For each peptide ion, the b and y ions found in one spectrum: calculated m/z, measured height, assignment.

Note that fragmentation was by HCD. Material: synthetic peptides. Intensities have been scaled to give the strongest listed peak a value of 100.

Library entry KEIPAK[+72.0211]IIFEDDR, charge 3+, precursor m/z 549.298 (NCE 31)
175.12	40	y1
258.14	5	b2
290.15	40	y2
341.15	3	y5(2+)
370.22	23	b6(2+)
371.23	25	b3
405.17	12	y3
426.76	1	b7(2+)
483.31	4	b8(2+)
534.22	27	y4
539.32	11	b5
554.29	1	y8(2+)
638.33	1	y10(2+)
681.28	100	y5
739.43	46	b6
759.40	4	y12(2+)
794.37	53	y6
852.52	39	b7
907.45	17	y7
965.60	4	b8
1107.57	1	y8

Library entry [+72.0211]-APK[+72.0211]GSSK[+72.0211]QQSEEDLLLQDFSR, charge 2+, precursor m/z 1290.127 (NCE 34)
175.12	26	y1
262.15	14	y2
409.22	72	y3
441.23	7	b3
498.26	9	b4
524.25	55	y4
652.30	65	y5
765.39	100	y6
878.47	40	y7
991.56	37	y8
1106.58	17	y9
1128.55	6	b9
1218.60	7	y20(2+)
1235.63	19	y10
1364.67	13	y11
1451.70	44	y12
1579.76	13	y13
1707.82	12	y14
1907.93	6	y15
1994.97	7	y16

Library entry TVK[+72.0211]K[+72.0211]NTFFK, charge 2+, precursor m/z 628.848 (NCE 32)
147.11	66	y1
201.12	60	b2
294.18	36	y2
358.20	2	b5(2+)
401.24	32	b3
441.25	15	y3
482.26	2	b7(2+)
528.79	90	y7(2+)
542.30	27	y4
578.32	3	y8(2+)
656.34	40	y5
715.40	1	b5
816.45	3	b6
856.46	68	y6
1056.57	100	y7
1155.64	2	y8

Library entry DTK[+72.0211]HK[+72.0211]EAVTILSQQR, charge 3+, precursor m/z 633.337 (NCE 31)
175.12	13	y1
217.08	2	b2
259.64	1	y4(2+)
303.18	4	y2
316.18	6	y5(2+)
372.72	1	y6(2+)
377.69	1	b5(2+)
423.25	1	y7(2+)
431.24	7	y3
442.21	5	b6(2+)
477.73	10	b7(2+)
518.27	33	y4
554.26	2	b4
577.79	7	b9(2+)
631.35	36	y5
634.33	100	b10(2+)
690.87	1	b11(2+)
744.44	14	y6
754.37	3	b5
798.42	1	b13(2+)
841.47	1	y13(2+)
845.48	17	y7
883.42	8	b6
944.55	2	y8
954.45	14	b7
1015.59	1	y9
1053.52	9	b8
1144.63	1	y10
1154.57	3	b9
1267.65	1	b10

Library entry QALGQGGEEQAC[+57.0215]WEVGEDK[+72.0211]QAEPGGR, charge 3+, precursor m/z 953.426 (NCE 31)
175.12	7	y1
193.61	1	y4(2+)
200.10	3	b2
232.14	1	y2
289.16	4	y3
313.19	8	b3
357.68	1	y7(2+)
370.21	4	b4
386.21	100	y4
457.74	1	y8(2+)
515.25	15	y9(2+)
515.26	15	y5
555.29	2	b6
579.77	1	y10(2+)
586.29	17	y6
612.31	1	b7
657.82	2	y12(2+)
714.35	8	y7
722.34	1	y13(2+)
741.35	5	b8
870.40	5	b9
895.39	1	y15(2+)
914.47	7	y8
998.45	3	b10
1029.50	6	y9
1069.49	6	b11
1072.96	1	b19(2+)
1158.54	3	y10
1172.51	1	b21(2+)
1215.56	22	y11
1229.52	1	b12
1314.07	1	b24(2+)
1314.63	12	y12
1443.67	2	y13
1629.75	2	y14

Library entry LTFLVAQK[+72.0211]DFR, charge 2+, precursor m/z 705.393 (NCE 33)
175.12	15	y1
215.14	19	b2
322.19	66	y2
362.21	27	b3
383.20	1	y5(2+)
437.21	8	y3
468.25	2	y7(2+)
475.29	7	b4
524.79	1	y8(2+)
598.33	2	y9(2+)
637.33	17	y4
765.39	25	y5
836.43	100	y6
935.49	88	y7
1048.58	36	y8
1195.65	24	y9
1296.69	4	y10

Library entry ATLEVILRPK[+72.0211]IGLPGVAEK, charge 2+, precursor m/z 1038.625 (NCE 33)
147.11	31	y1
173.09	6	b2
276.16	16	y2
347.19	42	y3
415.22	14	b4
446.26	8	y4
503.28	4	y5
514.29	17	b5
600.34	100	y6
770.44	12	y8
781.99	8	y14(2+)
896.56	35	b8
1180.69	14	y11
1193.73	7	b10
1306.81	12	b11
1336.79	10	y12
1363.83	25	b12
1476.91	99	b13
1562.96	13	y14
1630.99	8	b15
1730.06	16	b16
1801.09	8	b17

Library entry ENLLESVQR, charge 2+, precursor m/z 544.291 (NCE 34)
175.12	26	y1
244.09	37	b2
303.18	9	y2
357.18	15	b3
402.25	8	y3
489.28	52	y4
618.32	100	y5
731.40	68	y6
844.49	25	y7
958.53	2	y8

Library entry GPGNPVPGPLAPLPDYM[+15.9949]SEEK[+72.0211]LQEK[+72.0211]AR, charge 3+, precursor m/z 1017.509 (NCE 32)
175.12	96	y1
212.10	12	b3
246.16	75	y2
326.15	57	b4
423.20	17	b5
446.27	61	y3
522.27	100	b6
575.31	59	y4
619.32	20	b7
676.34	10	b8
816.46	68	y6
836.40	16	y12(2+)
886.48	27	b10
942.44	36	y14(2+)
957.52	62	b11
998.98	12	y15(2+)
1016.57	20	y7
1047.51	27	y16(2+)
1083.03	11	y17(2+)
1139.57	7	y18(2+)
1145.62	79	y8
1167.65	82	b13
1238.61	3	b23(2+)
1265.13	13	y21(2+)
1274.66	8	y9
1314.66	12	y22(2+)
1361.69	44	y10
1786.82	7	y13
1883.87	4	y14